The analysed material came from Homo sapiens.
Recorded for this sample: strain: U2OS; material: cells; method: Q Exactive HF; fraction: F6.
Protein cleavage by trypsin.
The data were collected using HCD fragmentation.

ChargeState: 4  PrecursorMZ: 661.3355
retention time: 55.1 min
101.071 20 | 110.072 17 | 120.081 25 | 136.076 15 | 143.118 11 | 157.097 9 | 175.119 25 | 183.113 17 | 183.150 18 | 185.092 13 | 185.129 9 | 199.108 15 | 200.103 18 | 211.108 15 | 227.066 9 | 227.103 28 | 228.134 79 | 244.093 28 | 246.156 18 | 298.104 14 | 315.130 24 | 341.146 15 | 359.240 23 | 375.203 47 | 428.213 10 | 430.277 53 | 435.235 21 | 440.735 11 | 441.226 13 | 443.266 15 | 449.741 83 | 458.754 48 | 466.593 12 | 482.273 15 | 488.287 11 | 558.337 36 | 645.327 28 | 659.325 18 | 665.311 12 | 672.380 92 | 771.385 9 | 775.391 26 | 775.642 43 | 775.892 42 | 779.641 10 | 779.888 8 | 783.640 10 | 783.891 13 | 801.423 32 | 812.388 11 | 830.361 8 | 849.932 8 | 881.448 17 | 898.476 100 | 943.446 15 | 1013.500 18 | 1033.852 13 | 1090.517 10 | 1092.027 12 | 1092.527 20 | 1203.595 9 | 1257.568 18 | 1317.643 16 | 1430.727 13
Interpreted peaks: y8 at 898.476 | y6 at 672.380 | y8 2+ at 449.741 | b2 at 228.134 | y4 at 430.277 | b3 at 375.203 | y5 at 558.337 | y7 at 801.423 | internal QD at 244.093 | internal PE at 227.103 | y1 at 175.119 | immonium F at 120.081 | internal AQD at 315.130 | y3 at 359.240 | immonium Q at 101.071 | b11 2+ at 659.325 | internal QA at 200.103 | y2 at 246.156 | y9 at 1013.500 | immonium H at 110.072 | y8-NH3 at 881.448 | b11 at 1317.643 | internal QDP at 341.146 | immonium Y at 136.076 | b2-NH3 at 211.108 | internal PE-CO at 199.108 | y14-H2O 2+ at 783.891 | y8-NH3 2+ at 441.226 | b12 at 1430.727 | y8-H2O 2+ at 440.735 | b4 at 488.287 | internal LAQD at 428.213 | internal LA at 185.129
Putative IDs:
1) LNFLYQAAHC[Carbamidomethyl]VLAQDPENQALAR: confident
Mods: carbamidomethylation on C10
Formula: C116H180N34O35S
Theoretical neutral mass: 2641.3071 Da
Mass error: +2.2 ppm
Intensity explained: 65%
Source protein: Ribonuclease P protein subunit p21 (RPP21, Q9H633)
Position in protein: 14-36
Organism: Homo sapiens
Precursor neutral mass: 2641.313 Da
Order taken from the database: L1-N2, Y5-V11, A13-Q14